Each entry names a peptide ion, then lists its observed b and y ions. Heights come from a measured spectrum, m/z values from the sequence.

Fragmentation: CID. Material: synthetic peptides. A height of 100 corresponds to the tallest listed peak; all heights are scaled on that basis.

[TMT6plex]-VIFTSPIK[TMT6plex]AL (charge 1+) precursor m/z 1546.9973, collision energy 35
442.323 2 b2
560.397 8 y3
589.391 7 b3
673.481 1 y4
690.439 10 b4
770.534 38 y5
777.471 17 b5
857.566 20 y6
958.613 11 y7
987.608 15 b7
1105.682 24 y8
1218.766 25 y9
1344.865 100 b8
1415.903 77 b9

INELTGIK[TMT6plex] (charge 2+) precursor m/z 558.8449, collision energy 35
228.134 9 b2
357.177 24 b3
376.276 100 y1
445.281 6 y6²⁺
470.261 28 b4
489.360 25 y2
502.303 4 y7²⁺
546.381 67 y3
571.309 8 b5
628.330 14 b6
647.429 69 y4
741.414 36 b7
760.513 51 y5
889.556 9 y6

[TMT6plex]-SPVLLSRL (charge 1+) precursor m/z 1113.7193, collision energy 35
317.202 4 b1
375.235 2 y3
488.319 3 y4
513.323 27 b3
601.403 5 y5
626.407 62 b4
700.472 3 y6
739.492 71 b5
797.524 20 y7
826.524 32 b6
982.625 100 b7

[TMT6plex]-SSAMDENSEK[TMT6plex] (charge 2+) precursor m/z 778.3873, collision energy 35
317.202 9 b1
376.276 35 y1
404.234 9 b2
475.271 17 b3
505.318 9 y2
576.774 4 y8²⁺
592.350 14 y3
606.312 15 b4
620.290 2 y9²⁺
706.393 22 y4
721.339 100 b5
835.436 67 y5
850.381 14 b6
950.463 24 y6
964.424 23 b7
1051.456 12 b8
1081.503 10 y7
1152.540 20 y8
1180.499 28 b9
1239.572 14 y9

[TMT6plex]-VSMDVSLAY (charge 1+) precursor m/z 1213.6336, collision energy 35
416.271 3 b2
547.311 4 b3
662.338 55 b4
761.406 28 b5
848.439 37 b6
885.402 2 y8
961.523 51 b7
1032.560 100 b8

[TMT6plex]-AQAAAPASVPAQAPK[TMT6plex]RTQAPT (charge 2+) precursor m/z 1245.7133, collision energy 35
429.266 15 b2
500.303 23 b3
571.340 62 b4
642.377 95 b5
673.363 4 y6
739.430 4 b6
747.933 10 y12²⁺
810.467 15 b7
840.983 5 y14²⁺
897.499 28 b8
909.536 1 b15²⁺
925.028 32 y16²⁺
960.547 17 y17²⁺
987.586 17 b16²⁺
996.065 6 y18²⁺
996.568 29 b9
1030.621 10 y7
1031.584 9 y19²⁺
1038.110 10 b17²⁺
1093.620 13 b10
1095.613 12 y20²⁺
1102.139 35 b18²⁺
1127.673 44 y8
1137.658 82 b19²⁺
1164.657 8 b11
1186.184 12 b20²⁺
1198.711 27 y9
1292.716 6 b12
1326.769 9 y10
1363.753 17 b13
1397.806 4 y11
1460.806 1 b14
1494.859 100 y12
1593.927 9 y13
1680.959 10 y14
1751.997 4 y15
1818.064 3 b15
1849.049 59 y16
1920.086 13 y17
1991.124 8 y18

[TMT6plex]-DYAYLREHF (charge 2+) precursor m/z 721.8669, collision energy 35
303.145 3 y2
345.197 15 b1
432.188 5 y3
506.277 11 b6²⁺
508.260 5 b2
549.772 3 y8²⁺
570.798 17 b7²⁺
579.298 15 b3
588.289 4 y4
639.327 100 b8²⁺
701.373 7 y5
742.361 8 b4
855.445 8 b5
864.436 7 y6
935.473 6 y7
1011.546 4 b6
1098.537 22 y8
1140.589 3 b7

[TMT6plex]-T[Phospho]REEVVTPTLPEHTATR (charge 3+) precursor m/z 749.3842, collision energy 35
284.146 2 b2²⁺
293.159 1 y5²⁺
347.204 2 y3
348.668 1 b3²⁺
406.206 11 y7²⁺
411.184 2 b1
413.189 17 b4²⁺
448.251 12 y4
462.723 24 b5²⁺
512.257 34 b6²⁺
513.272 22 y9²⁺
561.799 38 y10²⁺
562.781 29 b7²⁺
567.285 2 b2
585.310 12 y5
611.308 5 b8²⁺
612.323 21 y11²⁺
661.857 11 y12²⁺
696.328 8 b3
711.391 19 y13²⁺
714.353 8 y6
718.373 21 b10²⁺
775.912 2 y14²⁺
811.406 100 y7
825.371 3 b4
831.421 6 b12²⁺
840.434 1 y15²⁺
899.951 5 b13²⁺
918.484 5 y16²⁺
924.490 13 y8
950.474 1 b14²⁺
985.993 1 b15²⁺
1023.507 11 b6
1025.537 9 y9
1036.517 5 b16²⁺
1122.590 63 y10
1124.555 11 b7
1223.638 17 y11
1322.706 5 y12
1421.775 2 y13
1435.740 1 b10

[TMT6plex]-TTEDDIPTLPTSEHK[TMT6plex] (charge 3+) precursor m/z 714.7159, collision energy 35
257.171 8 y2²⁺
331.218 1 b1
365.208 7 y4²⁺
376.276 19 y1
415.732 3 y5²⁺
432.266 1 b2
464.258 61 y6²⁺
513.335 30 y2
520.801 9 y7²⁺
561.308 4 b3
571.324 2 y8²⁺
619.851 43 y9²⁺
642.377 9 y3
676.335 38 b4
729.409 10 y4
733.906 5 y11²⁺
791.362 47 b5
830.457 9 y5
883.936 9 b14²⁺
904.446 97 b6
906.465 8 y14²⁺
927.510 100 y6
1040.594 3 y7
1102.547 15 b8
1141.641 3 y8
1215.631 23 b9
1238.694 4 y9
1413.731 1 b11
1629.806 2 b13

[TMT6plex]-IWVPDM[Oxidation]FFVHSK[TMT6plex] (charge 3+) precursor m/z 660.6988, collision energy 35
300.687 28 y3²⁺
343.254 12 b1
350.221 8 y4²⁺
376.276 24 y1
423.755 8 y5²⁺
463.308 80 y2
497.290 8 y6²⁺
529.334 12 b2
570.807 68 y7²⁺
600.367 100 y3
628.402 68 b3
676.847 20 y9²⁺
699.435 36 y4
726.381 8 y10²⁺
759.394 28 b10²⁺
802.910 12 b11²⁺
819.421 12 y11²⁺
840.482 44 b5
846.503 12 y5
987.517 20 b6
1134.586 12 b7
1281.654 8 b8
1380.722 12 b9

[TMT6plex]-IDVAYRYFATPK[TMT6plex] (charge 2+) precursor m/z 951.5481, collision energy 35
343.254 17 b1
376.276 1 y1
458.281 100 b2
473.328 7 y2
474.279 4 b6²⁺
478.276 1 y6²⁺
556.327 9 y7²⁺
557.350 40 b3
574.376 3 y3
628.387 55 b4
629.345 43 b8²⁺
637.858 3 y8²⁺
645.413 6 y4
664.864 2 b9²⁺
673.377 12 y9²⁺
715.388 22 b10²⁺
722.911 62 y10²⁺
780.425 8 y11²⁺
791.450 63 b5
792.482 22 y5
955.545 5 y6
1110.615 2 b7
1111.646 46 y7
1257.683 6 b8
1274.709 57 y8
1328.720 5 b9
1345.747 42 y9
1444.815 48 y10
1559.842 30 y11

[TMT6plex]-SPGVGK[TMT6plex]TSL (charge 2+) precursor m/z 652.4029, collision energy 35
317.202 45 b1
471.276 4 b3
492.816 21 b6²⁺
494.305 56 y8²⁺
543.340 24 b7²⁺
570.345 10 b4
586.856 32 b8²⁺
627.366 2 b5
677.440 2 y4
734.461 21 y5
833.529 5 y6
890.551 7 y7
987.604 100 y8